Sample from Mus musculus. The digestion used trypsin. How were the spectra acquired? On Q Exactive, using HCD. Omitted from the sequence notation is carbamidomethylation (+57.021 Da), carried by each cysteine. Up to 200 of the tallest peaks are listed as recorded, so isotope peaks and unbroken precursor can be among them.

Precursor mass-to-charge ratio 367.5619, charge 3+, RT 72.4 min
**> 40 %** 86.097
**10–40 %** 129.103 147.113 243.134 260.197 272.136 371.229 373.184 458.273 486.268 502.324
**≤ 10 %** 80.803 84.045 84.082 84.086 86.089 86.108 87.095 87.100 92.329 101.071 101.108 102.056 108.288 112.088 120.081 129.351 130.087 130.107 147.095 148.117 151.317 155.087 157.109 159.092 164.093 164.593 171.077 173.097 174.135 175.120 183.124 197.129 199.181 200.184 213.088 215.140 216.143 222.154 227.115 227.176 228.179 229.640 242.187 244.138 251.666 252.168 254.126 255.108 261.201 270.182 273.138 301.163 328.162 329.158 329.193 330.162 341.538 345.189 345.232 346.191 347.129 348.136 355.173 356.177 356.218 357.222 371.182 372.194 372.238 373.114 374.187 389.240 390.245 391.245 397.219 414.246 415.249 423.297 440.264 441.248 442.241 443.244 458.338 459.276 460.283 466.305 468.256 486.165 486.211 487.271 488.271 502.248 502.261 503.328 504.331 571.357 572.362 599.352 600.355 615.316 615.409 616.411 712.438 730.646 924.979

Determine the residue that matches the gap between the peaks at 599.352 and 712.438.
The match is leucine or isoleucine (L/I): gap 113.086, residue mass 113.084.

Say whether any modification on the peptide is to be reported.
No, nothing to report.

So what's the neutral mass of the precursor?
Neutral mass: 1099.664 Da; formula: (m/z − 1.00728) × 3.

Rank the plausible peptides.
- SRLELLELK (95%)

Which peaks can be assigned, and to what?
86.097 immonium L/I, 486.268 b4, 260.197 y2, 502.324 y4, 458.273 a4, 147.113 y1, 371.229 y3-H2O, 243.134 internal LE, 129.103 y1-H2O, 84.082 immonium K-NH3, 615.409 y5, 487.271 b4 isotope, 130.087 y1-NH3, 599.352 b5, 215.140 internal LE-CO, 389.240 y3, 356.218 internal LEL, 227.176 internal LL, 503.328 y4 isotope, 87.100 immonium L/I isotope, 571.357 a5, 199.181 internal LL-CO, 459.276 a4 isotope, 261.201 y2 isotope, 616.411 y5 isotope, 600.355 b5 isotope, 242.187 y2-H2O, 112.088 immonium R-NH3, 468.256 b4-H2O, 102.056 immonium E, 572.362 a5 isotope, 84.045 immonium E-H2O, 357.222 internal LEL isotope, 390.245 y3 isotope, 251.666 y4 2+, 244.138 internal LE isotope, 101.108 immonium K, 228.179 internal LL isotope, 504.331 y4 2nd isotope, 488.271 b4 2nd isotope, 148.117 y1 isotope, 216.143 internal LE-CO isotope, 130.107 y1-H2O isotope, 712.438 b6, 227.115 b2-NH3, 460.283 a4 2nd isotope, 200.184 internal LL-CO isotope, 391.245 y3 2nd isotope, 252.168 y4 2+ isotope

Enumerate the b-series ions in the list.
b4, b5 and b6.

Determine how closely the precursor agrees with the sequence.
Compared with the calculated m/z (367.5606), the error amounts to +3.4 ppm.

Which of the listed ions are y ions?
y1, y2, y3, y4 and y5.

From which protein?
SH3 domain-containing protein 21 (Sh3d21, Q7TSG5), residues 497 to 505.